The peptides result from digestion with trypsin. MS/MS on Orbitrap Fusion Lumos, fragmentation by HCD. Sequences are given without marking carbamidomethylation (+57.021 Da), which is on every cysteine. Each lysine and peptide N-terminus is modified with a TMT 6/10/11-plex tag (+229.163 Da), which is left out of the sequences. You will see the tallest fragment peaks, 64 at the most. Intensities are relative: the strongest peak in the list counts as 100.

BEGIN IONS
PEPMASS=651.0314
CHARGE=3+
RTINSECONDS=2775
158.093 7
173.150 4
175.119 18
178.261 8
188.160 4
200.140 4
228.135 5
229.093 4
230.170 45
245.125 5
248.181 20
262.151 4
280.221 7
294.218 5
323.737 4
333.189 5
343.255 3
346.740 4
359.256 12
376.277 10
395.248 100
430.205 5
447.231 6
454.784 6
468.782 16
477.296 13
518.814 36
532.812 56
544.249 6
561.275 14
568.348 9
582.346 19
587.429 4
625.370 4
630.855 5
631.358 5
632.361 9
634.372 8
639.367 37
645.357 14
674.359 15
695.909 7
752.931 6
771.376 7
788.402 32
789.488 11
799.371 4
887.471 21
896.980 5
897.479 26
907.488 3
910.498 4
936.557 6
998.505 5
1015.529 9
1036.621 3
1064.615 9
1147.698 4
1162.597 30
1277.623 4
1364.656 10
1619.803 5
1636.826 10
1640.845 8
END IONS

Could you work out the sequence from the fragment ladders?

Since the precursor at m/z 651.0314 has charge 3+, its neutral mass is 1950.072 Da.

Here is the y series, read from the C-terminus and starting from water plus a proton (19.018):
y1 175.119: +156.101 = R
y2 262.151: +87.032 = S
y3 333.189: +71.038 = A
y4 447.231: +114.042 = N
y5 561.275: +114.044 = N
y6 674.359: +113.084 = L/I
y7 788.402: +114.043 = N
y8 887.471: +99.069 = V
y9 1015.529: +128.058 = Q
y10 1162.597: +147.068 = F
y11 1277.623: +115.026 = D
y12 1364.656: +87.033 = S
From the end of the y ladder to the whole peptide (MH+): 586.42 = K(+229.16) with the terminal +229.16

b ions read from the N-terminal end; the starting point is a proton (1.007):
b1 587.429: +586.422 = K(+229.16) with the terminal +229.16
b3 789.488: +202.059 = a gap consistent with A + M, or D + S
b4 936.557: +147.069 = F
b5 1064.615: +128.058 = Q

Record: peptide KSDFQVNLNNASR, matched; mass 1950.069 Da, calculated. The mass differences alone cannot distinguish L from I.

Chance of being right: 99%
Ions assigned: y1-NH3 at 158.093; y1 at 175.119; int QV-CO at 200.140; int QV at 228.135; int NN at 229.093; intact tag at 230.170; y2-NH3 at 245.125; y2 at 262.151; b1^2 at 294.218; y3 at 333.189; b3^2 at 395.248; y4-NH3 at 430.205; y4 at 447.231; b4^2 at 468.782; b5^2 at 532.812; y5-NH3 at 544.249; y5 at 561.275; b6^2 at 582.346; b1 at 587.429; b7-NH3^2 at 630.855; b7-NH3^2 M+1 at 631.358; b7^2 at 639.367; precursor-NH3^3 at 645.357; y6 at 674.359; b8^2 at 695.909; b9^2 at 752.931; y7-NH3 at 771.376; y7 at 788.402; b3 at 789.488; y8 at 887.471; b4 at 936.557; y9-NH3 at 998.505; y9 at 1015.529; a5 at 1036.621; b5 at 1064.615; y10 at 1162.597; y11 at 1277.623; y12 at 1364.656